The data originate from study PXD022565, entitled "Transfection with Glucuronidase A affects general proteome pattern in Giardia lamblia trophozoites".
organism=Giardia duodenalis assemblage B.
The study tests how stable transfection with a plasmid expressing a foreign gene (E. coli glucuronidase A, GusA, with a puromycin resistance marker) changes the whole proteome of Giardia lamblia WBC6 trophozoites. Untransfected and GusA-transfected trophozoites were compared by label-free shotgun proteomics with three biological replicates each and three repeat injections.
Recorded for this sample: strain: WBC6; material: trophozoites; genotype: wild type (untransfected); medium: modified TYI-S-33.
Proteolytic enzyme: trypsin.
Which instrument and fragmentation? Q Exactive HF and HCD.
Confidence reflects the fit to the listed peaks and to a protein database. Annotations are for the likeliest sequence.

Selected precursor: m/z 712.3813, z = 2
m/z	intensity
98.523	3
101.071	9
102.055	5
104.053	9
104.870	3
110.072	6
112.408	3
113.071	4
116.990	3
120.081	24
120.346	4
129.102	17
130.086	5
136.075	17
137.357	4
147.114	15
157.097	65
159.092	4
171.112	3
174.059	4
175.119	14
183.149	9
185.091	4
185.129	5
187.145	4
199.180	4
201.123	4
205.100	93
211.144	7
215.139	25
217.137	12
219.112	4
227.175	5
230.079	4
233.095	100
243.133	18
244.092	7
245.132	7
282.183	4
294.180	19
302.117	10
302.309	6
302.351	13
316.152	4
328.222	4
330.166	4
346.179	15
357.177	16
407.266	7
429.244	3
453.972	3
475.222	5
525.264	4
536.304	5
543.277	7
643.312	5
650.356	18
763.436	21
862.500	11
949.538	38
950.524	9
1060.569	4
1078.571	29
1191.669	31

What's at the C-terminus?
Lysine (K)

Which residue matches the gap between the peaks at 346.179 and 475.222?
A residue mass of 129.043, that of glutamate (E), matches the observed gap of 129.043.

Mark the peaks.
147.114	y1
294.180	y2
407.266	y3
536.304	y4
650.356	y5
763.436	y6
862.500	y7
949.538	y8
1078.571	y9
1191.669	y10
233.095	b2
346.179	b3
475.222	b4
129.102	y1-H2O
130.086	y1-NH3
1060.569	y9-H2O
643.312	b6-H2O
205.100	a2
215.139	int LE-CO
217.137	int ML-CO
243.133	int LE
244.092	int NE
245.132	int ML
316.152	int ESV
330.166	int LES
357.177	int INE
102.055	E immonium
104.053	M immonium
120.081	F immonium

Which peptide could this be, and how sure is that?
{"TMLESVINEIFK": "99%"}

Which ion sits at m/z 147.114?
Peak at m/z 147.114, assigned y1: the last residue (K), charge 1+.

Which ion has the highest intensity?
That peak, m/z 233.095, is b2: the first 2 residues (TM), charge 1+.

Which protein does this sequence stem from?
Alpha adaptin (QR46_3163, A0A132NS38), residues 281 to 292.

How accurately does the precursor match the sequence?
m/z calculated: 712.3787. Resulting error: +3.6 ppm.